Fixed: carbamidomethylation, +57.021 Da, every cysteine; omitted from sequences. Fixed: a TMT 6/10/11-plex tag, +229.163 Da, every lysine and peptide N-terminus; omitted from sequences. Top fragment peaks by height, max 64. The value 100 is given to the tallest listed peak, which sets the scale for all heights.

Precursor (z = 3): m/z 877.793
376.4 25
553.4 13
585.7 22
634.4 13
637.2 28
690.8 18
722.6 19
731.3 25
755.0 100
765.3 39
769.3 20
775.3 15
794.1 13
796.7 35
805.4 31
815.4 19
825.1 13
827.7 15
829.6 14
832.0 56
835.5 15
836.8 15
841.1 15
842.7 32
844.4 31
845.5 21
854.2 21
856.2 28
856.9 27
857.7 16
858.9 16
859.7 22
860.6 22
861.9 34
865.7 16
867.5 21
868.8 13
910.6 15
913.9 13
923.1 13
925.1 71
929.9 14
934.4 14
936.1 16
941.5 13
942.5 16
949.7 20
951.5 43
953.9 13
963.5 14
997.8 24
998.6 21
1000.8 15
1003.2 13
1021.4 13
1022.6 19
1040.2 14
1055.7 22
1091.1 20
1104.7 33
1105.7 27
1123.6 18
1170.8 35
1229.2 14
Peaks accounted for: 634.4 [b(9)²⁺]; 637.2 [y(4)]; 690.8 [b(10)²⁺]; 731.3 [y(12)²⁺]; 755.0 [b(11)²⁺]; 765.3 [y(5)]; 796.7 [b(12)-H2O²⁺]; 805.4 [b(12)²⁺]; 832.0 [b(13)-H2O²⁺]; 841.1 [b(13)²⁺]; 925.1 [b(15)-H2O²⁺]; 951.5 [y(7)]; 1022.6 [y(8)]; 1055.7 [b(7)]; 1091.1 [b(17)²⁺]; 1123.6 [y(9)]; 1170.8 [b(8)]; 1229.2 [b(19)²⁺]
Interpretation: HLMTLVMDPLQTASVQWFER
Posterior probability: 99%
Matched intensity: 41%; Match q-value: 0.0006; From protein: Adenylosuccinate lyase (ADSL, P30566); Organism: Homo sapiens; Observed mass: 2630.357 Da

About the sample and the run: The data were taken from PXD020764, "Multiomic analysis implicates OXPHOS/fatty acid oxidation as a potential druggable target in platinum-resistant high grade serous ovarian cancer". The origin of the sample is Homo sapiens. Sample details: material: cells; health: high grade serous ovarian cancer; extract: acetyl-lysine peptide enrichment (acetylome); multiplexed conditions: cell line pairs (platinum-sensitive and resistant), carboplatin 8 h, 24 h or vehicle, plus bridge channel. The sample was digested using trypsin. Peptides were fragmented with CID and the spectra were recorded on Orbitrap Fusion. MS2 resolution: low (0.5 m/z tolerance).